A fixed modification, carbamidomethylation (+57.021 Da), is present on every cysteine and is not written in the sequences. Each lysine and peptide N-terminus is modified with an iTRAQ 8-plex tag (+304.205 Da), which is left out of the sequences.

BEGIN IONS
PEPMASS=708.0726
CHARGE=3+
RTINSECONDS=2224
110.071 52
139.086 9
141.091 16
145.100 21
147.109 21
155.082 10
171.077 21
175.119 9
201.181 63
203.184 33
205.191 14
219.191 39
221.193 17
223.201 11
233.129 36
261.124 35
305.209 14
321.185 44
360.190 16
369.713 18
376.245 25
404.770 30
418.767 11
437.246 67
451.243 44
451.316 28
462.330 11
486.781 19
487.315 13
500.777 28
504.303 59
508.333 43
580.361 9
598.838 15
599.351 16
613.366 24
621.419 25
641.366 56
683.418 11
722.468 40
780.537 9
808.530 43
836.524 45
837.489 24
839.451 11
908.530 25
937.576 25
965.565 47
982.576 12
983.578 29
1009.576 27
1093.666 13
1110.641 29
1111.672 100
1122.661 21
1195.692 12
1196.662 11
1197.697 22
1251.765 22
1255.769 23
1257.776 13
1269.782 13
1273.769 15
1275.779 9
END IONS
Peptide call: no reliable match
Neutral mass: 2121.196 Da

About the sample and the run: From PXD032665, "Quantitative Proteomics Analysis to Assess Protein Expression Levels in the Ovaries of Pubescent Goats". Sample from Capra hircus. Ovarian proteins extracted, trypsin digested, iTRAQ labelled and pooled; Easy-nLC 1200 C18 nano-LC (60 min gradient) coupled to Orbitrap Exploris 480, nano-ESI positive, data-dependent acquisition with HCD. Sample details: strain: Anhui white goat; material: ovary; itraq mix: prepubertal and pubertal ovaries. The proteins underwent trypsin digestion.